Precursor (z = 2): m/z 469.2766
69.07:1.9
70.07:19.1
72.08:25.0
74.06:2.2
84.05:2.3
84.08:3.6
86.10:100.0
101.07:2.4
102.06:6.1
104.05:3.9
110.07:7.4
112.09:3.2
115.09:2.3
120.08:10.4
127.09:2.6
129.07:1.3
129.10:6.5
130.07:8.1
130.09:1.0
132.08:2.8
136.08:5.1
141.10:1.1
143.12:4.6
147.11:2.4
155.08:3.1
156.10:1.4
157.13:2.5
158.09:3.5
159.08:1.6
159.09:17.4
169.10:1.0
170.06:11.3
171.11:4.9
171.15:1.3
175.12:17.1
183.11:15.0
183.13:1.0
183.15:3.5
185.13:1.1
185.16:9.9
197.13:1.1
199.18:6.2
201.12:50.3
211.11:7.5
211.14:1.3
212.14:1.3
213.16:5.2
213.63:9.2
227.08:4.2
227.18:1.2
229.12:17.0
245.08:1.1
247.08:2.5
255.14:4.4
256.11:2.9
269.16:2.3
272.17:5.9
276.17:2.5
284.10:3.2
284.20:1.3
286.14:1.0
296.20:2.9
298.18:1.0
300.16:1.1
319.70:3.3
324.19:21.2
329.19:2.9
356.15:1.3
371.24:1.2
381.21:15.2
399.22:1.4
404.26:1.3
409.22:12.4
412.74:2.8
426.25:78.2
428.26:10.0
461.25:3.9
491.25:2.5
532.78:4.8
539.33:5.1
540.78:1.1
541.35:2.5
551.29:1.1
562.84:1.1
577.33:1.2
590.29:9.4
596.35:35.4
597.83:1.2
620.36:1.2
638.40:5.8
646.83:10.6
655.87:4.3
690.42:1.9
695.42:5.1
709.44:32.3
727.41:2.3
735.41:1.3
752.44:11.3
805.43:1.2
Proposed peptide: EVLGLPGPR - near certain, 99%
Chemical formula: C42H72N12O12
Precursor error: -0.7 ppm
Intensity explained: 68%
Bond coverage: 7 of 8
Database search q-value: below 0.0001
Protein match: Glycosyl transferase (FRAAL1870, Q0RPL1)
Protein positions: 192-200
Organism: Frankia alni
Order not shown by the fragments: E1-V2
Ion assignments:
mz,ion
70.07,immonium P
72.08,immonium V
84.05,immonium E-18
86.10,immonium L/I
102.06,a1
112.09,immonium R-17
127.09,internal PG-28
143.12,internal LG-28
155.08,internal PG
158.09,y1-17
171.11,internal LG
175.12,y1
183.15,internal LP-28
185.16,internal VL-28
201.12,a2
211.11,b2-18
211.14,internal LP
213.16,internal VL
213.63,y4^2+
229.12,b2
255.14,y2-17
272.17,y2
284.20,internal LGL
324.19,b3-18
329.19,y3
381.21,b4-18
399.22,b4
409.22,y4-17
426.25,y4
539.33,y5
596.35,y6
709.44,y7

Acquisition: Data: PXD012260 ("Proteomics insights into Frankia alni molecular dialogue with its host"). The material is from Frankia alni ACN14a. The sample: strain: ACN14a. The sample was digested using trypsin. The peptides were measured on Q Exactive.